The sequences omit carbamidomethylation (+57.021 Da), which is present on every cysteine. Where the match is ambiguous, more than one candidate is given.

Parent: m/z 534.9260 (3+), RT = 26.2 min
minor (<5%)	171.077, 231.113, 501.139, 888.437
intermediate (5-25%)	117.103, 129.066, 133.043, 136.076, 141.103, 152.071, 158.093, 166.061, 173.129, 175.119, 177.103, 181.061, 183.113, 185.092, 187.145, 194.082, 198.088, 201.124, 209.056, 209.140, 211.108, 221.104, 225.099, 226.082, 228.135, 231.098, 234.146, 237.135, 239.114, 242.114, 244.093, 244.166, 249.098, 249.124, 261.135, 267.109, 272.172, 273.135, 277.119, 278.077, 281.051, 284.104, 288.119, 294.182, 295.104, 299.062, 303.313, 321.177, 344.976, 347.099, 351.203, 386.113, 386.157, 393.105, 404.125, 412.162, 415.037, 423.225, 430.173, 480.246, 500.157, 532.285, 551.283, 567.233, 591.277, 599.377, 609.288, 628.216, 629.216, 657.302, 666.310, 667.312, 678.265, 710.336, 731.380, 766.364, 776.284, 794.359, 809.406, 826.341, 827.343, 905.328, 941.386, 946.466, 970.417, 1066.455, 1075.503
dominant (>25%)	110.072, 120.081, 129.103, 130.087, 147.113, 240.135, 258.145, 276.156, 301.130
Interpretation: VQYHEHVTEGFEK (confident)
Modified residues: none
Error: +5.5 ppm
Bonds covered: 10 of 12
Source protein: Prostaglandin reductase 1 (Ptgr1, Q4FJY5)
Location: 296-308
Organism: Mus musculus
Neutral mass: 1601.756 Da
Order not fixed by the main ion series: V1-Q2, Y3-H4
Labelled peaks:
| m/z | ion |
|---|---|
| 110.072 | H immonium |
| 120.081 | F immonium |
| 129.103 | y1-H2O+ |
| 130.087 | y1-NH3+ |
| 136.076 | Y immonium |
| 147.113 | y1+ |
| 211.108 | b2-NH3+ |
| 228.135 | b2+ |
| 258.145 | y2-H2O+ |
| 276.156 | y2+ |
| 288.119 | TEG internal |
| 412.162 | YHE-H2O internal |
| 423.225 | y3+ |
| 430.173 | YHE internal |
| 480.246 | y4+ |
| 567.233 | YHEH internal |
| 591.277 | y5-H2O+ |
| 609.288 | y5+ |
| 657.302 | b5+ |
| 710.336 | y6+ |
| 766.364 | a6+ |
| 794.359 | b6+ |
| 809.406 | y7+ |
| 946.466 | y8+ |
| 1075.503 | y9+ |

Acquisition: The sample originates from Mus musculus. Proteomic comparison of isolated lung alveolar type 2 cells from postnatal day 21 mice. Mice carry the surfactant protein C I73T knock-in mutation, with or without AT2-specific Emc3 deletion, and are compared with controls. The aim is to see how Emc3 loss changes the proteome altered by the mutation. Sample conditions: strain: C57BL/6J; material: isolated lung alveolar type 2 cells; genotype: Sftpc I73T knock-in with Emc3 deletion in AT2 cells (I73T/CreERT;Emc3 flox/flox). Peptides were generated by digestion with trypsin. Spectra from Q Exactive HF, fragmentation method HCD.